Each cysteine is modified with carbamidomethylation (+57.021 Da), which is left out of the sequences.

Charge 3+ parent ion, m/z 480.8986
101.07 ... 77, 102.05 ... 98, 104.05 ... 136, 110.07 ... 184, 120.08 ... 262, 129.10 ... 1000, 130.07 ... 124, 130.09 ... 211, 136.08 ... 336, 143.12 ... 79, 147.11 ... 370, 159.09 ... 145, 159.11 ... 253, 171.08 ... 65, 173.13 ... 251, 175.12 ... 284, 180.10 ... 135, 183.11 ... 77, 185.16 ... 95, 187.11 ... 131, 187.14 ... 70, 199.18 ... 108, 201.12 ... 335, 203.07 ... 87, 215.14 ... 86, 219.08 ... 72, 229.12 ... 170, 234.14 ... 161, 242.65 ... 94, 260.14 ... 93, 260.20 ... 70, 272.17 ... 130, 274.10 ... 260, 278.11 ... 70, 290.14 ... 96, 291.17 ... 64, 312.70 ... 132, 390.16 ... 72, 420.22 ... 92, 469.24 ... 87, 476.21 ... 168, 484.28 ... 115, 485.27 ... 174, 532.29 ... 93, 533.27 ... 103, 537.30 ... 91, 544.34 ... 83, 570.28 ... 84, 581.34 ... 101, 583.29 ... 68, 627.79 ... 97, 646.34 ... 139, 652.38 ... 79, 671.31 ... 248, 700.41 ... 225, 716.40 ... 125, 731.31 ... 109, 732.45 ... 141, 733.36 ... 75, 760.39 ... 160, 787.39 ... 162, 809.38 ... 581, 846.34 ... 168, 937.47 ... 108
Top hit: VSDAMKPEYWSK [0.99]
Mods: none | Molecular formula: C65H97N15O20S | Calculated monoisotopic mass: 1439.6755 Da | Intensity explained: 45% | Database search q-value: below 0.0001 | Protein match: Eukaryotic translation initiation factor 3 subunit C (A0A7M7QF20) | Location: 366-377 | Species: Nasonia vitripennis | Neutral mass: 1439.674 Da
Fragment assignments: 102.05 = immonium E; 104.05 = immonium M; 129.10 = y1-H2O+; 130.09 = y1-NH3+; 136.08 = immonium Y; 147.11 = y1+; 159.09 = immonium W; 159.11 = a2+; 187.11 = b2+; 234.14 = y2+; 274.10 = int(SDA); 390.16 = int(PEY); 420.22 = y3+; 469.24 = y7++; 570.28 = y9++; 583.29 = y4+; 627.79 = y10++; 671.31 = y11++; 809.38 = y6+; 937.47 = y7+

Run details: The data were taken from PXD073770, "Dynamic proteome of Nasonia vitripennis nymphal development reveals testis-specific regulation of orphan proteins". The sample is from Nasonia vitripennis. Tissues crushed in liquid nitrogen, lysed in PBS with 0.1% SDS and protease inhibitors; 15 µg short-run SDS-PAGE, single band in-gel reduced, alkylated, trypsin-digested; label-free nanoLC-MS/MS on Q Exactive HF. Digestion enzyme: trypsin. The mass spectrometer was Q Exactive HF.